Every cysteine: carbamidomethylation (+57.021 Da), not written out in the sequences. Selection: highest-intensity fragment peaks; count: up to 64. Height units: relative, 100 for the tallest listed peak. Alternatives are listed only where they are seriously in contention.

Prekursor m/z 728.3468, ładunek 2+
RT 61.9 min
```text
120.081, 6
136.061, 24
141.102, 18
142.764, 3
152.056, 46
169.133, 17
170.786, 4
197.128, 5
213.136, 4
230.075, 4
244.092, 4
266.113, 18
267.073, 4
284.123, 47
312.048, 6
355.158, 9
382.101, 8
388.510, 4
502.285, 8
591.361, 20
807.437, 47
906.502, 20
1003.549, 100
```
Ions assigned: 120.081 F immonium | 169.133 int. PV-28 | 197.128 int. PV | 267.073 b2 | 284.123 b3-98 | 355.158 b4-98 | 382.101 b3 | 502.285 y9^2 | 591.361 y5 | 807.437 y7 | 906.502 y8 | 1003.549 y9
Assignment: S[Phospho]VDAPVTDVGFLR (near certain)
Modified residues: phosphorylation on S1; Calculated monoisotopic mass: 1454.6807 Da; Bond coverage: 6 of 12; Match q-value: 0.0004; Protein match: Brain-enriched guanylate kinase-associated protein (BEGAIN, Q9BUH8); Location: 246-258

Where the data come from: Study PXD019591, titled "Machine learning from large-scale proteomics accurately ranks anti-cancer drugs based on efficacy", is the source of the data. Sample: Homo sapiens. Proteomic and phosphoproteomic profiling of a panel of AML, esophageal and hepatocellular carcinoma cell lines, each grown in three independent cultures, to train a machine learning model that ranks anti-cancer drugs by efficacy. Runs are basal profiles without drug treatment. Sample details: material: cancer cell line. The protease here was trypsin. Spectrometer: Q Exactive Plus.